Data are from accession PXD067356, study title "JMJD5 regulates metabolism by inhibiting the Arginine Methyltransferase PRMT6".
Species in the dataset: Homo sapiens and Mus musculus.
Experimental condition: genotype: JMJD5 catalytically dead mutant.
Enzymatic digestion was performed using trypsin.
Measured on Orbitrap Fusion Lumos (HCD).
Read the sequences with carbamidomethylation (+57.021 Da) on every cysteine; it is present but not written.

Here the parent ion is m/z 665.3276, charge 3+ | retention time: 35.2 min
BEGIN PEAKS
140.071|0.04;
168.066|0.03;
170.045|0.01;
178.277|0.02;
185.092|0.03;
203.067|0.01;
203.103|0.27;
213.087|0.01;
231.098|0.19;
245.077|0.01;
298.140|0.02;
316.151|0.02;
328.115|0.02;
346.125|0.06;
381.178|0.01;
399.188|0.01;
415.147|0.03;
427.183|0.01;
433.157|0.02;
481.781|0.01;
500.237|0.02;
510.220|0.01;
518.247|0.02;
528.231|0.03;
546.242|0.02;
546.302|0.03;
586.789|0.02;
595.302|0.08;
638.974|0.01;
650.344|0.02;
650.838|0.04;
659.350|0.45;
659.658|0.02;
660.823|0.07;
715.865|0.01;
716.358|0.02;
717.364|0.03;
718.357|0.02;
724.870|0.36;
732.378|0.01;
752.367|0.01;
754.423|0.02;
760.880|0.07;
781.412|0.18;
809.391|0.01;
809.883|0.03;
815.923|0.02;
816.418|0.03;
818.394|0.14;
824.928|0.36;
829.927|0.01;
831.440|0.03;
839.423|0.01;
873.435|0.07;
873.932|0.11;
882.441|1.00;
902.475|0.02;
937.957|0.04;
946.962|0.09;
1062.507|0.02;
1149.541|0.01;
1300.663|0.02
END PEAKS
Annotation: y7^2+ at 481.781, y8^2+ +E at 546.302, y10^2+ +PE at 659.350, y11^2+ +M at 724.870, y12^2+ +L at 781.412, y13^2+ +S at 824.928, y14^2+ +D at 882.441, y15^2+ +E at 946.962, b2 +TE at 231.098, b3 +D at 346.125, b4 +S at 433.157, b5 +L at 546.242, y10-NH3 at 1300.663, y10-H2O^2+ at 650.344, y10-NH3^2+ at 650.838, y11-H2O^2+ at 715.865, y11-NH3^2+ at 716.358, y13-H2O^2+ at 815.923, y13-NH3^2+ at 816.418, y14-H2O^2+ at 873.435, y14-NH3^2+ at 873.932, y15-H2O^2+ at 937.957, b2-H2O at 213.087, b3-H2O at 328.115, b4-H2O at 415.147, b5-H2O at 528.231, a2 at 203.103, a5 at 518.247, parent-NH3^3+ at 659.658, int(DS) at 203.067, int(ED) at 245.077, int(DSL-H2O) at 298.140, int(DSL) at 316.151
Matches:
#1 TEDSLMPEEEFLRRNK (confidence 0.99)
Modifications: none
Calculated mass: 1992.9575 Da
Precursor error: +1.7 ppm
Intensity explained: 81%
Observed mass: 1992.961 Da
Stretches of unproven order: P7-E8, E10-K16